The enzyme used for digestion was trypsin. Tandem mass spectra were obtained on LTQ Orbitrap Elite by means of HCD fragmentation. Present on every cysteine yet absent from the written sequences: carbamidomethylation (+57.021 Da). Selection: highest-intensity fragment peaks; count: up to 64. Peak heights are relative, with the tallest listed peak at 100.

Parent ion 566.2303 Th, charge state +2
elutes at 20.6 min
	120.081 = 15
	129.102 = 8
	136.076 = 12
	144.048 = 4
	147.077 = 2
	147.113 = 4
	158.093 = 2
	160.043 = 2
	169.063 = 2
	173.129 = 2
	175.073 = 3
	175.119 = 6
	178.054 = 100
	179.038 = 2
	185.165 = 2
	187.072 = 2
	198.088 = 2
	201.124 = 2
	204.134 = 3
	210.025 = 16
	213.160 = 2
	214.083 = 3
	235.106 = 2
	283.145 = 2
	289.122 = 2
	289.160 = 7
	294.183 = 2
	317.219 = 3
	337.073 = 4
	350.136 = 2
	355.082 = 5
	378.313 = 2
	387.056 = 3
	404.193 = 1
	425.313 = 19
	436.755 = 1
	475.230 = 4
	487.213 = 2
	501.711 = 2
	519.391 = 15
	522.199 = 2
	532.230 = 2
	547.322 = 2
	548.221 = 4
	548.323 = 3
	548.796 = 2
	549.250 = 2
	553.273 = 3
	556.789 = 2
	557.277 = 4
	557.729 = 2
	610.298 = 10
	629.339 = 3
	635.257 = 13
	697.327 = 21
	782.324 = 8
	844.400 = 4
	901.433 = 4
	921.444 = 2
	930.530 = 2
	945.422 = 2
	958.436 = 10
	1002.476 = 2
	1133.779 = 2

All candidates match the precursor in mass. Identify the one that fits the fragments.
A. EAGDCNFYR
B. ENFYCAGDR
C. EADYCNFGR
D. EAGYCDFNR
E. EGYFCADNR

EGYFCADNR, candidate E. b and y ions matched: 2 for A, 2 for B, 2 for C, 3 for D and 9 for E.

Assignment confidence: 0.99
Marked peaks: 120.08 imm. F, 136.08 imm. Y, 158.09 y1-NH3, 169.06 b2-H2O, 175.12 y1, 187.07 b2, 289.16 y2, 350.14 b3, 404.19 y3, 475.23 y4, 501.71 y8²⁺, 635.26 y5, 782.32 y6